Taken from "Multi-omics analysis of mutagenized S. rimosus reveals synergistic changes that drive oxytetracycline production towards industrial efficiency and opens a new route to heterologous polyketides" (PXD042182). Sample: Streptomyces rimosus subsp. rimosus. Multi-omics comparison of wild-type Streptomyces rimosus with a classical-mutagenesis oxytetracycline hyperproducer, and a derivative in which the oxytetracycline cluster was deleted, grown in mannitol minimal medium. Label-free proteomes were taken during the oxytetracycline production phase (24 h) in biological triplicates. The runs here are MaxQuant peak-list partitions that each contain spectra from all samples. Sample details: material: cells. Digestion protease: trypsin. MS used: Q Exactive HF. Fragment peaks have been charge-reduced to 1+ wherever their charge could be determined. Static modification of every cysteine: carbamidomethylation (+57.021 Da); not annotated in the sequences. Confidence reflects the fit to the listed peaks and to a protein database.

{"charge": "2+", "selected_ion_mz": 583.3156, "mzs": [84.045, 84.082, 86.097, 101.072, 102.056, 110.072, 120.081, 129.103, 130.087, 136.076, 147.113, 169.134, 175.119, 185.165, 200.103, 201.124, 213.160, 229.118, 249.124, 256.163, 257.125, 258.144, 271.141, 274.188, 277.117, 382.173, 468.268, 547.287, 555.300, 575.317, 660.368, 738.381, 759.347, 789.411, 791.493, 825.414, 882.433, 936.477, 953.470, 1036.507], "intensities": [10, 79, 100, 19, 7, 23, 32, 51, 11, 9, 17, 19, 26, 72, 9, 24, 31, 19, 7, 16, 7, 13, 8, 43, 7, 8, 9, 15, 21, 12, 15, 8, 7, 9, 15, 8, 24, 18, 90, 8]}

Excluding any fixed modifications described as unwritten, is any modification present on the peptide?
No, there is none to report.

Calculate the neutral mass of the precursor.
(m/z − 1.00728) × 2 = 1164.617 Da.

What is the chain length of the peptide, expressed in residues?
Peptide length = 11 residues.

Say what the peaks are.
175.119 = y1 +R; 274.188 = y2 +V; 575.317 = y5 +VSD; 738.381 = y6 +Y; 825.414 = y7 +S; 882.433 = y8 +G; 953.470 = y9 +A; 213.160 = b2 +IV; 185.165 = a2; 86.097 = imm L/I; 136.076 = imm Y

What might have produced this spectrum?
IVAGSYVSDVR (firm)

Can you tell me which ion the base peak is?
m/z 86.097 corresponds to imm L/I, i.e. the immonium ion of leucine or isoleucine.

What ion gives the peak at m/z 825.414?
m/z 825.414 is assigned as y7, that is, the last 7 residues (SYVSDVR), charge 1+.